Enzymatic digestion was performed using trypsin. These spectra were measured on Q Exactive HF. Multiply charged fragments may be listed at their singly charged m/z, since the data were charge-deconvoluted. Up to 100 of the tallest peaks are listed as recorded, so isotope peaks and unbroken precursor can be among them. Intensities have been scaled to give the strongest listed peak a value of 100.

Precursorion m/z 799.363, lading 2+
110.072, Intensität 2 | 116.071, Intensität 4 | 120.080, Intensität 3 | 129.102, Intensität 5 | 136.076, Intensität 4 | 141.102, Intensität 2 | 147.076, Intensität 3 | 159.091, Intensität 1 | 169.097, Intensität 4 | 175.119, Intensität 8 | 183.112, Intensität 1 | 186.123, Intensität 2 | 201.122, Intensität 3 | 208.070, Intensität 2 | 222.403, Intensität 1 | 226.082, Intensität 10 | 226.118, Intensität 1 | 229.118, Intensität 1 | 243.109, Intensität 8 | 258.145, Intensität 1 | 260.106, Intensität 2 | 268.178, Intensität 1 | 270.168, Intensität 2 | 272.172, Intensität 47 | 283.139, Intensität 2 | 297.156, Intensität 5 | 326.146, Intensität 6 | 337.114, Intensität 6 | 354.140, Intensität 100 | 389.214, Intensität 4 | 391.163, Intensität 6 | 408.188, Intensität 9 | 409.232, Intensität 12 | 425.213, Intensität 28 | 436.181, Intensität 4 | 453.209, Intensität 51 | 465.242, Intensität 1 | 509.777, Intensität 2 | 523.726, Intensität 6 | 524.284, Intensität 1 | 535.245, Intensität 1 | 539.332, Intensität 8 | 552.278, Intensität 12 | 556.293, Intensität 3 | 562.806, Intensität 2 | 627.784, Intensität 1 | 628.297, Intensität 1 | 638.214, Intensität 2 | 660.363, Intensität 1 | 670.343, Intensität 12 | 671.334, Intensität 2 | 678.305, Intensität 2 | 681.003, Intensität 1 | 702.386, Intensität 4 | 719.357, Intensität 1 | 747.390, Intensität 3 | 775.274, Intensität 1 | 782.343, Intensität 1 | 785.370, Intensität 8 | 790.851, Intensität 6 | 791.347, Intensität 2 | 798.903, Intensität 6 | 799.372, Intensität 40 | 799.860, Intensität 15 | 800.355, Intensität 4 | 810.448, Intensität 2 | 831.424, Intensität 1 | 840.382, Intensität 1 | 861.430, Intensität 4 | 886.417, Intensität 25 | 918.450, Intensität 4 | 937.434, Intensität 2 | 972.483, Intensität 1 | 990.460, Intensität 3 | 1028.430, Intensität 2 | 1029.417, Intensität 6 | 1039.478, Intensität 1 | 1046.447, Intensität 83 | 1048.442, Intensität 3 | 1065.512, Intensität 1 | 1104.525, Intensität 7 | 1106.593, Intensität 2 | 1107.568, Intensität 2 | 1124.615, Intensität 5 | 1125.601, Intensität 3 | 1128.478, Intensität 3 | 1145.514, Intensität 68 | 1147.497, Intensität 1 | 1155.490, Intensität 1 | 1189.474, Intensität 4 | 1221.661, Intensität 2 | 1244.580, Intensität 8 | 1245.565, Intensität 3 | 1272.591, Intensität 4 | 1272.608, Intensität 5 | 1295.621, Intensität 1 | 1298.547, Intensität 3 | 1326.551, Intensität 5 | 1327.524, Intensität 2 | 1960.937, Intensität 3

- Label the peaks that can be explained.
  175.119 is y1 +R | 272.172 is y2 +P | 409.232 is y3 +H | 556.293 is y4 +F | 670.343 is y5 +N | 785.370 is y6 +D | 886.417 is y7 +T | 1046.447 is y8 +C[+57.0215] | 523.726 is y8^2 | 1145.514 is y9 +V | 1244.580 is y10 +V | 226.082 is b2 +[-17.0265]-QN | 354.140 is b3 +Q | 453.209 is b4 +V | 552.278 is b5 +V | 1326.551 is b11 | 1028.430 is y8-H2O | 1029.417 is y8-NH3 | 1128.478 is y9-NH3 | 678.305 is y11-NH3^2 | 208.070 is b2-H2O | 337.114 is b3-NH3 | 436.181 is b4-NH3 | 535.245 is b5-NH3 | 326.146 is a3 | 425.213 is a4 | 524.284 is a5 | 790.851 is p-NH3^2 | 243.109 is internal-NQ | 260.106 is internal-VC[+57.0215] | 110.072 is immonium H | 120.080 is immonium F | 791.347 is p-NH3^2 isotope

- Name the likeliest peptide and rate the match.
  [-17.0265]-QNQVVC[+57.0215]TDNFHPR [firm]

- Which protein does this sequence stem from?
  (thale cress) hypothetical protein (AT9943_LOCUS5729, A0A7G2E3M0), residues 1375 to 1387 (shared; other genes: 5).